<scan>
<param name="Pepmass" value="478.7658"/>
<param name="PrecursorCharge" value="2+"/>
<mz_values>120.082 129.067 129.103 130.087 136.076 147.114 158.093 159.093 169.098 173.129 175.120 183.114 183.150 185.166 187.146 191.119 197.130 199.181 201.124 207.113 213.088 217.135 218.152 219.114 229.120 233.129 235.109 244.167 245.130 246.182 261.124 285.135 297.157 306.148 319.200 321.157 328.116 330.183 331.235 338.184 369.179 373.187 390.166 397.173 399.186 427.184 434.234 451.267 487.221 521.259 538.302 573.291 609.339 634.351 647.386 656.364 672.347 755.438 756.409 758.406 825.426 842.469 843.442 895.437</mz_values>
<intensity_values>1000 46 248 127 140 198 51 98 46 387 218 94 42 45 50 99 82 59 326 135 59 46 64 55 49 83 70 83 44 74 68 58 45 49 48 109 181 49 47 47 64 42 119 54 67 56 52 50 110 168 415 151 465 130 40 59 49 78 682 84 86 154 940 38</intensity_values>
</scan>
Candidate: ISFASLYR
Certainty: near certain, 99%
Calculated mass: 955.5127 Da | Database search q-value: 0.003 | Precursor neutral mass: 955.517 Da | Order not fixed by the main ion series: none
Annotation:
120.082	F immonium
136.076	Y immonium
158.093	y1-NH3+
173.129	a2+
175.120	y1+
183.114	b2-H2O+
191.119	internal-FA-CO
201.124	b2+
207.113	internal-SF-CO
219.114	internal-FA
235.109	internal-SF
306.148	internal-SFA
321.157	y2-NH3+
330.183	b3-H2O+
338.184	y2+
451.267	y3+
538.302	y4+
609.339	y5+
756.409	y6+
825.426	y7-H2O+
843.442	y7+

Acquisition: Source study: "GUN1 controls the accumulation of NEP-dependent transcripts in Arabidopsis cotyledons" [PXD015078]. Sample source (organism): Arabidopsis thaliana. Experimental condition: strain: Col-0; genotype: wild type; material: seedlings (cotyledons); treatment: lincomycin; time: 6 days after sowing; extract: soluble protein fraction. The proteins underwent trypsin digestion. Acquisition was done on Q Exactive.